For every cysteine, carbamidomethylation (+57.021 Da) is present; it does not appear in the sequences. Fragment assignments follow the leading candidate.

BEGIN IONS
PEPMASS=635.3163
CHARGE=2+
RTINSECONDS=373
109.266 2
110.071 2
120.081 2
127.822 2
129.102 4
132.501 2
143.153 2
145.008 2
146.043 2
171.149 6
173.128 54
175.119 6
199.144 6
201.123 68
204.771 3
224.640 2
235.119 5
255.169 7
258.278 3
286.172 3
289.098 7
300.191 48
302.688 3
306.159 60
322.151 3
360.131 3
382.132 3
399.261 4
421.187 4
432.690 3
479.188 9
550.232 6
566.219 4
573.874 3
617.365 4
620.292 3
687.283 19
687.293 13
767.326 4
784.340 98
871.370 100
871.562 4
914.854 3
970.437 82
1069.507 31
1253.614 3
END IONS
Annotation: {"imm H": 110.07, "int. VV-28": 171.15, "a2": 173.13, "y1": 175.12, "int. VV": 199.14, "b2": 201.12, "int. PH": 235.12, "b3": 300.19, "y2": 306.16, "int. SPH": 322.15, "int. HED": 382.13, "b4": 399.26, "y3": 421.19, "int. PHED": 479.19, "y4": 550.23, "y5": 687.28, "y6": 784.34, "y7": 871.37, "y8": 970.44, "y9": 1069.51}
Leading candidate: SLVVSPHEDMR - 99%
Modifications: none
Chemical formula: C53H88N16O18S
Bonds covered: 9 of 10
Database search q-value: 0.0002
Measured neutral mass: 1268.618 Da
Residues the ladder does not order: S1-L2

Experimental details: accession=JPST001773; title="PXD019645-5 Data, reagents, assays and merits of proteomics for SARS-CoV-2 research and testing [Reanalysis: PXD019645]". Deep-scale proteomes of cell line models used in SARS-CoV-2 research (Calu-3, Caco-2, ACE2-transfected A549, Vero E6) and proteome changes upon viral infection of Vero E6 cells, reanalysed here. The proteins underwent trypsin digestion. Tandem mass spectra were obtained on Orbitrap Fusion Lumos.